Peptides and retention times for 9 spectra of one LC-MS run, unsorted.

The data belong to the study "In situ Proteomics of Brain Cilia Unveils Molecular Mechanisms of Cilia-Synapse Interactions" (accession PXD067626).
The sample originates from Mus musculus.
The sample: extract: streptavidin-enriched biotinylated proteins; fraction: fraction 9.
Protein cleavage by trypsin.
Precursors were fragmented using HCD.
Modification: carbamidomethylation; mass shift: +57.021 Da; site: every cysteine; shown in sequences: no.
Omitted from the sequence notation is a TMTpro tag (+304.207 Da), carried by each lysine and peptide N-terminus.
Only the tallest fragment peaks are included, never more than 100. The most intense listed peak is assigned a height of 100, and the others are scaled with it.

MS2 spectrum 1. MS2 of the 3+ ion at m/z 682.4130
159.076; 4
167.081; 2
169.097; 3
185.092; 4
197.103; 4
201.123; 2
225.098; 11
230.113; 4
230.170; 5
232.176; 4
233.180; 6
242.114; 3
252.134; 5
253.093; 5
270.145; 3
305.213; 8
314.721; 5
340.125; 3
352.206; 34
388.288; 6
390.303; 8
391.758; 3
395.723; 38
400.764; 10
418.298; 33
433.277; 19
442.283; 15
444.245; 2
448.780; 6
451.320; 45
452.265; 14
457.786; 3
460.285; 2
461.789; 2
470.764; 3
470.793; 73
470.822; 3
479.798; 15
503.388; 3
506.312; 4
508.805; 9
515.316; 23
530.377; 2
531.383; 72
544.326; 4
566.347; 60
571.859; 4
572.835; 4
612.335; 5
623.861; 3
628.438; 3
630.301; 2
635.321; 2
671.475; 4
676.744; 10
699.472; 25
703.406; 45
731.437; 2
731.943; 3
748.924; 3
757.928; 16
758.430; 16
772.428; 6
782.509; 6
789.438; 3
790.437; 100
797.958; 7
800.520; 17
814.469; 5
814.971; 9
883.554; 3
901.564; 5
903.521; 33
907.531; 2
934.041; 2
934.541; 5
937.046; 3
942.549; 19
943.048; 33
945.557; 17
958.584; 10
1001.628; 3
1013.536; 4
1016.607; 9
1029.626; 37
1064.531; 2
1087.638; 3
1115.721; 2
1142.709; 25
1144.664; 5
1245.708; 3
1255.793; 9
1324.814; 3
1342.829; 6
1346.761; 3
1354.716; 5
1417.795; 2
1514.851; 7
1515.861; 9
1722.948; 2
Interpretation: LLPATTGALISHDK
ID confidence: 0.99
Peak labels:
| m/z | ion |
|---|---|
| 790.437 | y4 |
| 531.383 | b2 |
| 566.347 | y2 |
| 451.320 | y1 |
| 703.406 | y3 |
| 395.723 | y4++ |
| 1029.626 | b8 |
| 352.206 | y3++ |
| 903.521 | y5 |
| 418.298 | b1 |
| 1142.709 | b9 |
| 699.472 | b4 |
| 800.520 | b5 |
| 758.430 | y12++ 13C |
| 757.928 | y12++ |
| 452.265 | y5++ |
| 225.098 | internal SH |
| 958.584 | b7 |
| 676.744 | prec-NH3+++ |
| 1016.607 | y6 |
| 1515.861 | y12 13C |
| 1255.793 | b10 |
| 814.971 | y13++ 13C |
| 508.805 | y6++ |
| 305.213 | whole tag |
| 390.303 | a1 |
| 1514.851 | y12 |
| 797.958 | b13++ |
| 1342.829 | b11 |
| 772.428 | y4-H2O |
| 782.509 | b5-H2O |
| 1144.664 | y8 |
| 901.564 | b6 |
| 252.134 | internal PAT-H2O |
| 253.093 | internal HD |
| 814.469 | y13++ |
| 671.475 | a4 |
| 159.076 | internal TG |
| 544.326 | y7++ |
| 197.103 | internal SH-CO |
| 230.113 | internal TGA |
| 572.835 | y8++ |
| 1324.814 | b11-H2O |
| 1001.628 | a8 |
| 1245.708 | y9 |
| 340.125 | internal SHD |
| 1346.761 | y10 |
| 883.554 | b6-H2O |
| 628.438 | b3 |
| 503.388 | a2 |
| 270.145 | internal PAT |
| 1087.638 | y7 |
| 748.924 | y12-H2O++ |
| 731.943 | b12-H2O++ 13C |
| 169.097 | internal PA |
| 1417.795 | y11 |
| 731.437 | b12-H2O++ |
| 201.123 | internal IS |
tR = 68.3 min

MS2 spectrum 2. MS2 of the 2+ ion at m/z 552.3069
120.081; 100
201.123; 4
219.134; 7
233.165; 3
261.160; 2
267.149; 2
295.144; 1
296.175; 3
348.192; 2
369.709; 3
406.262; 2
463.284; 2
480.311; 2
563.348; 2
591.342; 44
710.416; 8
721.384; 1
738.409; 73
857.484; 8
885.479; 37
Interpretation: TGQFFLS
ID confidence: 0.98
Peak labels:
| m/z | ion |
|---|---|
| 120.081 | Imm-F |
| 738.409 | b4 |
| 591.342 | b3 |
| 885.479 | b5 |
| 857.484 | a5 |
| 710.416 | a4 |
| 219.134 | y2 |
| 201.123 | y2-H2O |
| 233.165 | internal FL-CO |
| 267.149 | internal FF-CO |
| 563.348 | a3 |
| 406.262 | b1 |
| 463.284 | b2 |
| 348.192 | y3-H2O |
| 261.160 | internal FL |
| 721.384 | b4-NH3 |
| 295.144 | internal FF |
tR = 66.4 min

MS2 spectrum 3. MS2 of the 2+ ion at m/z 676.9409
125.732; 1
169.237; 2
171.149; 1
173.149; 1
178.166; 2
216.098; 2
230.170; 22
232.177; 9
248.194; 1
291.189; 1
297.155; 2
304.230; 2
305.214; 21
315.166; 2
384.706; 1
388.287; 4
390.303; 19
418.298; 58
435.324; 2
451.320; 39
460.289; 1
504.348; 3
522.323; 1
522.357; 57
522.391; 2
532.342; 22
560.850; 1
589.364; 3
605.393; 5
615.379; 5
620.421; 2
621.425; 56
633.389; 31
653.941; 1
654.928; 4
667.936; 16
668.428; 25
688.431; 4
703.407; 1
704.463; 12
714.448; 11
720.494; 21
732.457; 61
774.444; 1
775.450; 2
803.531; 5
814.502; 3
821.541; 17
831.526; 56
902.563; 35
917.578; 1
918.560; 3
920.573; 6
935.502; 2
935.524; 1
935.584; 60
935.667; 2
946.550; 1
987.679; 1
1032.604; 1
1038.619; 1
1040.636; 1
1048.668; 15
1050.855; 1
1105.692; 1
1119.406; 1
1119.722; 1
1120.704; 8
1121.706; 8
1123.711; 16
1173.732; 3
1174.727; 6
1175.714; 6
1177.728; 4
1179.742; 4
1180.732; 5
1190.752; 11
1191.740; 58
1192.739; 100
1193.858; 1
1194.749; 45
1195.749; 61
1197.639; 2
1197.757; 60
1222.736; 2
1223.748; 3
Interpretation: INTVVAK
ID confidence: 0.99
Peak labels:
| m/z | ion |
|---|---|
| 732.457 | b4 |
| 935.584 | y6 |
| 418.298 | b1 |
| 522.357 | y2 |
| 831.526 | b5 |
| 621.425 | y3 |
| 451.320 | y1 |
| 902.563 | b6 |
| 633.389 | b3 |
| 668.428 | prec-NH3++ |
| 532.342 | b2 |
| 720.494 | y4 |
| 305.214 | whole tag |
| 390.303 | a1 |
| 821.541 | y5 |
| 667.936 | prec-H2O++ |
| 704.463 | a4 |
| 714.448 | b4-H2O |
| 803.531 | y5-H2O |
| 605.393 | a3 |
| 615.379 | b3-H2O |
| 918.560 | y6-NH3 |
| 814.502 | b5-NH3 |
| 504.348 | a2 |
| 315.166 | internal NTV |
| 216.098 | internal NT |
| 297.155 | internal NTV-H2O |
| 917.578 | y6-H2O |
tR = 46.2 min

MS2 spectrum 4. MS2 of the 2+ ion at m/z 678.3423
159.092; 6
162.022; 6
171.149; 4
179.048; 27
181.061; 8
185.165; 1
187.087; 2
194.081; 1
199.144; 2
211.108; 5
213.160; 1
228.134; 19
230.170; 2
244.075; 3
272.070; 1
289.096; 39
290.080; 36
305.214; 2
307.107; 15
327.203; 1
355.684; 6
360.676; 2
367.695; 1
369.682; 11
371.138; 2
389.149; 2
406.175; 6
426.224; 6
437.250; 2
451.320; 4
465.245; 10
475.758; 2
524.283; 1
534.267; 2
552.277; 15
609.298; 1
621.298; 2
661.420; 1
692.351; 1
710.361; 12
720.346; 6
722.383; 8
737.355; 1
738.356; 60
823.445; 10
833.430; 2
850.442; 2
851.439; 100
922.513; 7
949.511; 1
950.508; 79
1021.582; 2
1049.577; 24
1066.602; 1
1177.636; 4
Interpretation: CSWLVVQC
ID confidence: 0.99
Peak labels:
| m/z | ion |
|---|---|
| 851.439 | b4 |
| 950.508 | b5 |
| 738.356 | b3 |
| 289.096 | y2-H2O |
| 290.080 | y2-NH3 |
| 179.048 | y1 |
| 1049.577 | b6 |
| 228.134 | internal VQ |
| 307.107 | y2 |
| 552.277 | b2 |
| 710.361 | a3 |
| 465.245 | b1 |
| 823.445 | a4 |
| 922.513 | a5 |
| 406.175 | y3 |
| 720.346 | b3-H2O |
| 159.092 | Imm-W |
| 171.149 | internal VV-CO |
| 1177.636 | b7 |
| 199.144 | internal VV |
| 1021.582 | a6 |
| 389.149 | y3-NH3 |
| 534.267 | b2-H2O |
| 437.250 | a1 |
| 305.214 | whole tag |
| 833.430 | b4-H2O |
| 524.283 | a2 |
| 327.203 | internal VVQ |
| 213.160 | internal LV |
| 185.165 | internal LV-CO |
tR = 67.8 min

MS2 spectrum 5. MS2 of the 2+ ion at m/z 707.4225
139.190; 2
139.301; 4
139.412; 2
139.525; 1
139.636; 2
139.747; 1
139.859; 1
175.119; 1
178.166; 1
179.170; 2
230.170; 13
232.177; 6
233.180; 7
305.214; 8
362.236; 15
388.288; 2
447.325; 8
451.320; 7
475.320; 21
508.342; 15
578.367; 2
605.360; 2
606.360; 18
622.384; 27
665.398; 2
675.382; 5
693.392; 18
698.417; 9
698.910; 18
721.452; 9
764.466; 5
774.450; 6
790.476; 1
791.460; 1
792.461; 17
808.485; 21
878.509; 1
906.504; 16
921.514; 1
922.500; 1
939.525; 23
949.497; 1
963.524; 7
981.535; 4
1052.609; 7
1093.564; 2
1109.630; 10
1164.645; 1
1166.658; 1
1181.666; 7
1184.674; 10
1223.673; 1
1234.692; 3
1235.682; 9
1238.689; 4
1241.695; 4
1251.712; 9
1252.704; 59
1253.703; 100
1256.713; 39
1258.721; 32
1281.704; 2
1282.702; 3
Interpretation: GIMSVNGK
ID confidence: 0.99
Peak labels:
| m/z | ion |
|---|---|
| 622.384 | y3 |
| 939.525 | y6 |
| 808.485 | y5 |
| 475.320 | b2 |
| 606.360 | b3 |
| 693.392 | b4 |
| 698.910 | prec-NH3++ |
| 792.461 | b5 |
| 906.504 | b6 |
| 508.342 | y2 |
| 362.236 | b1 |
| 698.417 | prec-H2O++ |
| 721.452 | y4 |
| 305.214 | whole tag |
| 447.325 | a2 |
| 451.320 | y1 |
| 963.524 | b7 |
| 1052.609 | y7 |
| 774.450 | b5-H2O |
| 675.382 | b4-H2O |
| 764.466 | a5 |
| 578.367 | a3 |
| 605.360 | y3-NH3 |
| 665.398 | a4 |
| 791.460 | y5-NH3 |
| 878.509 | a6 |
| 921.514 | y6-H2O |
| 922.500 | y6-NH3 |
| 790.476 | y5-H2O |
tR = 42.0 min

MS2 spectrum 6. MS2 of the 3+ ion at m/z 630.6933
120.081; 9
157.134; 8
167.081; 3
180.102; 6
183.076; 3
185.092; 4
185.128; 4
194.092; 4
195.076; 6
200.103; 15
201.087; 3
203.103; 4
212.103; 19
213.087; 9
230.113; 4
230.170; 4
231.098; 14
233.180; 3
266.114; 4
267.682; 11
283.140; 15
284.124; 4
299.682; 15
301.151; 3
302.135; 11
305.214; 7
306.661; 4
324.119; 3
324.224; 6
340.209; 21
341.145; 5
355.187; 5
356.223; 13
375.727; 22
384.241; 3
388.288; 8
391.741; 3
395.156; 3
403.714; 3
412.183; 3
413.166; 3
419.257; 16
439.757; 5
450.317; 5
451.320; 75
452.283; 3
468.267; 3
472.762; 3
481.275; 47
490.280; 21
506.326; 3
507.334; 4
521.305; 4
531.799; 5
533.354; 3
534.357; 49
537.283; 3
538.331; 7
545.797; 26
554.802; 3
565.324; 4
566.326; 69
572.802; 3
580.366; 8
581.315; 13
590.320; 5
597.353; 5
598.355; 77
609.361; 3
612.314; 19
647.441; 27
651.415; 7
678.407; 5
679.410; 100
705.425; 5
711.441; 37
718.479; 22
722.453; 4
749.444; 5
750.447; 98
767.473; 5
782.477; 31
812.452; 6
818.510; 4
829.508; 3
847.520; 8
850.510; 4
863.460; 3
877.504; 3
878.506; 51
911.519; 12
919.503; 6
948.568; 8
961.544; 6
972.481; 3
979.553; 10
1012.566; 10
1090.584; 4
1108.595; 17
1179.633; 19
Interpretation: NFLAQTEALM[+15.9949]K
ID confidence: 0.99
Peak labels:
| m/z | ion |
|---|---|
| 679.410 | b3 |
| 750.447 | b4 |
| 598.355 | y2 |
| 451.320 | y1 |
| 566.326 | b2 |
| 878.506 | b5 |
| 534.357 | y2-CH4SO |
| 711.441 | y3 |
| 782.477 | y4 |
| 647.441 | y3-CH4SO |
| 718.479 | y4-CH4SO |
| 1179.633 | b8 |
| 212.103 | internal QT-H2O |
| 1108.595 | b7 |
| 419.257 | b1 |
| 299.682 | y2++ |
| 200.103 | internal AQ |
| 283.140 | internal AQT-H2O |
| 231.098 | internal TE |
| 356.223 | y3++ |
| 911.519 | y5 |
| 302.135 | internal TEA |
| 267.682 | y2-CH4SO++ |
| 1012.566 | y6 |
| 979.553 | b6 |
| 213.087 | internal TE-H2O |
| 120.081 | Imm-F |
| 157.134 | internal LA-CO |
| 948.568 | y6-CH4SO |
| 847.520 | y5-CH4SO |
| 651.415 | a3 |
| 305.214 | whole tag |
| 538.331 | a2 |
| 961.544 | b6-H2O |
| 324.224 | y3-CH4SO++ |
| 850.510 | a5 |
| 203.103 | internal TE-CO |
| 1090.584 | b7-H2O |
| 722.453 | a4 |
| 230.113 | internal QT |
| 284.124 | internal TEA-H2O |
| 185.128 | internal LA |
| 609.361 | prec-CH4SO+++ |
| 301.151 | internal AQT |
| 201.087 | internal EA |
| 391.741 | y4++ |
| 183.076 | internal EA-H2O |
tR = 67.0 min

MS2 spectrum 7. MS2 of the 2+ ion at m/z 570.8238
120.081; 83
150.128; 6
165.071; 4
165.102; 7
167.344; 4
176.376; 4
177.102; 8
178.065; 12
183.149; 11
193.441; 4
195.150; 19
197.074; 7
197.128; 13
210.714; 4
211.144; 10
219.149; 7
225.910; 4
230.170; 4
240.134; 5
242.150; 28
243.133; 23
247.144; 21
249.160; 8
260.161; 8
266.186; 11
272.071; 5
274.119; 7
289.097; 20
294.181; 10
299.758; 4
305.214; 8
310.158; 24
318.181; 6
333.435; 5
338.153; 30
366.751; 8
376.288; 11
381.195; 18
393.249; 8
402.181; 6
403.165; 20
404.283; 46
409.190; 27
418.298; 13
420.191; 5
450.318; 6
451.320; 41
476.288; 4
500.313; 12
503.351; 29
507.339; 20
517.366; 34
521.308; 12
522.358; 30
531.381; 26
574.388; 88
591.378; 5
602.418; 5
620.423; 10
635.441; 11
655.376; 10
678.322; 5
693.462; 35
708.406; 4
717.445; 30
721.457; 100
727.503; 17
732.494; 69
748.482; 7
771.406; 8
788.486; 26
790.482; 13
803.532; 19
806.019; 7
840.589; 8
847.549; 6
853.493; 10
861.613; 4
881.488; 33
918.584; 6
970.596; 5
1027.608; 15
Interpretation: VLGFCQL
ID confidence: 0.95
Peak labels:
| m/z | ion |
|---|---|
| 721.457 | b4 |
| 574.388 | b3 |
| 120.081 | Imm-F |
| 404.283 | b1 |
| 693.462 | a4 |
| 517.366 | b2 |
| 881.488 | b5 |
| 242.150 | y2-H2O |
| 243.133 | y2-NH3 |
| 403.165 | y3-NH3 |
| 376.288 | a1 |
| 853.493 | a5 |
| 260.161 | y2 |
| 305.214 | whole tag |
| 318.181 | internal LGF |
| 402.181 | y3-H2O |
| 420.191 | y3 |
tR = 75.5 min

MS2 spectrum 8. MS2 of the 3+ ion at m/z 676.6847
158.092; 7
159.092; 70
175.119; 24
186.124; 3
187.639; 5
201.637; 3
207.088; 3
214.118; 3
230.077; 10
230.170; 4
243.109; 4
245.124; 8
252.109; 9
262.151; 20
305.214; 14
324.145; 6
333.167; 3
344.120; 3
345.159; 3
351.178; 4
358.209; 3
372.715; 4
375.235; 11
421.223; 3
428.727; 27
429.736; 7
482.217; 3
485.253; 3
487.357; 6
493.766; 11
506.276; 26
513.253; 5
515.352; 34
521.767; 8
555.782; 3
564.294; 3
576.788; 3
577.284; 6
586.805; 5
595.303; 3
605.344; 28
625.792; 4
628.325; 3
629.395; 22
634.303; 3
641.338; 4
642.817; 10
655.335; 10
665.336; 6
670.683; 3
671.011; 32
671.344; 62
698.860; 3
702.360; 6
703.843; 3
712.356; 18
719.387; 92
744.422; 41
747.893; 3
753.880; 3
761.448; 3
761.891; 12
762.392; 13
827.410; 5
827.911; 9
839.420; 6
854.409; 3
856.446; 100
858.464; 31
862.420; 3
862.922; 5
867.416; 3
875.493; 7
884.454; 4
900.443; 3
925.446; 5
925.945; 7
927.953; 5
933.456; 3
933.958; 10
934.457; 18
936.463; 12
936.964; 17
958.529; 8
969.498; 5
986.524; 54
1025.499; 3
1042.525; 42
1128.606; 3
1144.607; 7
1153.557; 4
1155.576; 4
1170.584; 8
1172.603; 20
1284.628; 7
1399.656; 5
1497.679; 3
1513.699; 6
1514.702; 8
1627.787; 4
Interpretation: PLNDNQWHNVMISR
ID confidence: 0.99
Peak labels:
| m/z | ion |
|---|---|
| 856.446 | y7 |
| 719.387 | y6 |
| 159.092 | Imm-W |
| 671.344 | prec-NH3+++ 13C |
| 986.524 | b6 |
| 1042.525 | y8 |
| 744.422 | b4 |
| 515.352 | b2 |
| 671.011 | prec-NH3+++ |
| 858.464 | b5 |
| 605.344 | y5 |
| 428.727 | y7++ |
| 506.276 | y4 |
| 175.119 | y1 |
| 629.395 | b3 |
| 262.151 | y2 |
| 1172.603 | b7 |
| 712.356 | b9++ |
| 305.214 | whole tag |
| 762.392 | b10++ 13C |
| 761.891 | b10++ |
| 375.235 | y3 |
| 642.817 | y10++ |
| 655.335 | b8++ |
| 230.077 | internal ND |
| 252.109 | internal HN |
| 827.911 | b11++ 13C |
| 245.124 | y2-NH3 |
| 1170.584 | y9 |
| 521.767 | y8++ |
| 958.529 | a6 |
| 1514.702 | y12 13C |
| 1284.628 | y10 |
| 1144.607 | a7 |
| 158.092 | y1-NH3 |
| 1513.699 | y12 |
| 577.284 | y9-NH3++ |
| 487.357 | a2 |
| 702.360 | y6-NH3 |
| 324.145 | internal WH |
| 839.420 | y7-NH3 |
| 513.253 | y8-NH3++ |
| 969.498 | b6-NH3 |
| 1399.656 | y11 |
| 827.410 | b11++ |
| 1155.576 | b7-NH3 |
| 243.109 | internal NQ |
| 1153.557 | y9-NH3 |
| 351.178 | internal HNV |
| 703.843 | b9-NH3++ |
| 344.120 | internal NDN |
| 186.124 | internal NV-CO |
| 214.118 | internal NV |
| 634.303 | y10-NH3++ |
| 358.209 | y3-NH3 |
| 670.683 | prec-H2O+++ |
| 345.159 | internal NVM |
| 576.788 | y9-H2O++ |
| 1025.499 | y8-NH3 |
| 482.217 | internal HNVM |
tR = 57.3 min

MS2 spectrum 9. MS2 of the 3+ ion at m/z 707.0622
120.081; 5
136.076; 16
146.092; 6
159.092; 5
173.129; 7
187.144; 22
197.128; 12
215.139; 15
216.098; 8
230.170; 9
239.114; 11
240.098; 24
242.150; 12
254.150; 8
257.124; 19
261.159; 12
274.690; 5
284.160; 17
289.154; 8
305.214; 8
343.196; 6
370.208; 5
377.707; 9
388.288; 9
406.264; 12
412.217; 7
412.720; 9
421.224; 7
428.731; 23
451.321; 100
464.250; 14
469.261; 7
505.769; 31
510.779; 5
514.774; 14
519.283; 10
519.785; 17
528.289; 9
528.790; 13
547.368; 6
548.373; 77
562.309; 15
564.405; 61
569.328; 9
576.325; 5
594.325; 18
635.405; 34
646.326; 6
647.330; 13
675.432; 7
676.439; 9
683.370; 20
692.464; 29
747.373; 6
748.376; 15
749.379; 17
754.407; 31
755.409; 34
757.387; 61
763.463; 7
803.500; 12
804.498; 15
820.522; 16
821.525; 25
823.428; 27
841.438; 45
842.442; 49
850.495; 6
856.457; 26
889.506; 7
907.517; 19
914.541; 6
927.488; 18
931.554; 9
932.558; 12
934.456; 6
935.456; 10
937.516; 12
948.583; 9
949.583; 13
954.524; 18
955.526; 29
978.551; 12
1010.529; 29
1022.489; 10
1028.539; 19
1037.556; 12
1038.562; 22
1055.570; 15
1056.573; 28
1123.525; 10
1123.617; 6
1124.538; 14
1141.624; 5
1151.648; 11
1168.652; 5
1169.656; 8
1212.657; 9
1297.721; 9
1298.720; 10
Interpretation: TGMYVATLAGSQSPK
ID confidence: 0.99
Peak labels:
| m/z | ion |
|---|---|
| 451.321 | y1 |
| 548.373 | y2 |
| 757.387 | b4 |
| 635.405 | y3 |
| 1010.529 | b7-H2O |
| 856.457 | b5 |
| 1028.539 | b7 |
| 907.517 | y6 |
| 927.488 | b6 |
| 594.325 | b3 |
| 136.076 | Imm-Y |
| 978.551 | y7 |
| 406.264 | b1 |
| 242.150 | internal LAG |
| 1212.657 | b9 |
| 216.098 | internal AGS |
| 305.214 | whole tag |
| 763.463 | y4 |
| 889.506 | y6-H2O |
| 850.495 | y5 |
| 343.196 | internal TLAG |
| 1123.617 | b8-H2O |
| 274.690 | y2++ |
| 1141.624 | b8 |
tR = 59.9 min